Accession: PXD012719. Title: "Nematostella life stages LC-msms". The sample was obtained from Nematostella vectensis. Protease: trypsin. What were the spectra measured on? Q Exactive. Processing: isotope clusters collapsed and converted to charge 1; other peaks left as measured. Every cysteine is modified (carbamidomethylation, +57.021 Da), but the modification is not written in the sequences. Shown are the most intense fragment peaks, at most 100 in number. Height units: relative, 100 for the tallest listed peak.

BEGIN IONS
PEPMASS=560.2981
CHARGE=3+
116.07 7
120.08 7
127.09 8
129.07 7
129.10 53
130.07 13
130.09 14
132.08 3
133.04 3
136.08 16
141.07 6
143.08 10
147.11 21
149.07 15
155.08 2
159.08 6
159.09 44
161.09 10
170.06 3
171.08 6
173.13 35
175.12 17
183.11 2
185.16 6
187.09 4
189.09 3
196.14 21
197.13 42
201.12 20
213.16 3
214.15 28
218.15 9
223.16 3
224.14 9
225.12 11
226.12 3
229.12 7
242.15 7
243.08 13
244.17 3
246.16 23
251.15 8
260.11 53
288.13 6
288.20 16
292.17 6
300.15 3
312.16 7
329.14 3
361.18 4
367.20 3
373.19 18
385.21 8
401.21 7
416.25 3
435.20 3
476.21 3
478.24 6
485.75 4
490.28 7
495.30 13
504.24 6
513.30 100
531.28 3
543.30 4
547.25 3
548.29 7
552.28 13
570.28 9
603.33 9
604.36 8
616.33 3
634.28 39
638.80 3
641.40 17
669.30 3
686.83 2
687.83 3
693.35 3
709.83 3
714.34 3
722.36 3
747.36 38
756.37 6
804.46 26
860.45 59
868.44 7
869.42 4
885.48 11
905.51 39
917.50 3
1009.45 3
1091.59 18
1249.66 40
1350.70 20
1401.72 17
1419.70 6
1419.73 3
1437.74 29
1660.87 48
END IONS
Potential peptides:
  QLSTGTWTYKPPTAK (confidence 99%)
Modifications: none
Elemental formula: C77H119N19O23
Calculated mass: 1677.8726 Da
Error: -0.1 ppm
Share of listed intensity explained: 42%
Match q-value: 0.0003
Source protein: Aldehyde oxidase/xanthine dehydrogenase second molybdopterin binding domain-containing protein (NEMVEDRAFT_v1g72086, A7SYC2)
Residues: 116-130
Protein's organism: Nematostella vectensis
Order not shown by the fragments: Q1-L2, G5-T6, P12-T13
Identified fragments:
mz,ion
147.11,y1 +K
218.15,y2 +A
416.25,y4 +PT
513.30,y5 +P
641.40,y6 +K
804.46,y7 +Y
905.51,y8 +T
1091.59,y9 +W
1249.66,y11 +GT
1350.70,y12 +T
1437.74,y13 +S
242.15,b2 +QL
129.10,y1-H2O
130.09,y1-NH3
201.12,y2-NH3
616.33,y11-H2O++
1419.73,y13-H2O
224.14,b2-H2O
225.12,b2-NH3
312.16,b3-NH3
570.28,b6-H2O
756.37,b7-H2O
214.15,a2
367.20,PPTA internal
136.08,immonium Y
159.09,immonium W